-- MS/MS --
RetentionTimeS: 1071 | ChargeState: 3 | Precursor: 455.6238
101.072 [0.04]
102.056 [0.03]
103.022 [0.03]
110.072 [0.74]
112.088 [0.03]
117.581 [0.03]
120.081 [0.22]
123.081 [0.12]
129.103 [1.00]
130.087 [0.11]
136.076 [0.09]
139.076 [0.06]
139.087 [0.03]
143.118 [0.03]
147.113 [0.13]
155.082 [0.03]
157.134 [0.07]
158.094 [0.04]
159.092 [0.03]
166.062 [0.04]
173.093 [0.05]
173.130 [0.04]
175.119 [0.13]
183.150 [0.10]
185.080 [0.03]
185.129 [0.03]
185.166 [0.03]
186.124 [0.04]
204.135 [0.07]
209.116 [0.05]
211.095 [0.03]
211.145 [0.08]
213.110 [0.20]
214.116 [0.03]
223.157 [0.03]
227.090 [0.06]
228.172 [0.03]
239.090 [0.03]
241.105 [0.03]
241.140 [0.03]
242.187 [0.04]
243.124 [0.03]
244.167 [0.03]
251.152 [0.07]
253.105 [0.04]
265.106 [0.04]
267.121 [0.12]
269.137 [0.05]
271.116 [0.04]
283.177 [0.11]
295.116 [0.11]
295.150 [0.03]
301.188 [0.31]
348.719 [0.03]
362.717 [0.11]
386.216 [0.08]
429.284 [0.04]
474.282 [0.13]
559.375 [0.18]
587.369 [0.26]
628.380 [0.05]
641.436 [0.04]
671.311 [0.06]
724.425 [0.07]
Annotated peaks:
m/z 147.113: y(1)
m/z 204.135: y(2)
m/z 301.188: y(3)
m/z 429.284: y(4)
m/z 641.436: y(6)
m/z 474.282: b(4)
m/z 587.369: b(5)
m/z 724.425: b(6)
m/z 362.717: b(6)²⁺
m/z 129.103: y(1)-H2O
m/z 130.087: y(1)-NH3
m/z 186.124: y(2)-H2O
m/z 283.177: y(3)-H2O
m/z 559.375: a(5)
m/z 110.072: immonium H
m/z 112.088: immonium R-NH3
m/z 120.081: immonium F
Best hit: RLFGLHLVKPGK (confidence 99%)
Chemical formula: C65H109N19O13 | Calculated mass: 1363.8452 Da | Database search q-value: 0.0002 | Protein match: HEPN domain-containing protein (NITMOv2_0577, A0A0K2G7T1) | Position in protein: 67-78 | Organism: Nitrospira moscoviensis

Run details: The biological material was derived from Nitrospira moscoviensis. Experimental condition: strain: M-1; genome: NZ_CP011801.1; material: cells; medium: NOB mineral salts medium with nitrite; setting: membrane bioreactor, steady state; extract: membrane protein fraction (DDM solubilised). The peptides result from digestion with trypsin. Instrument = Q Exactive.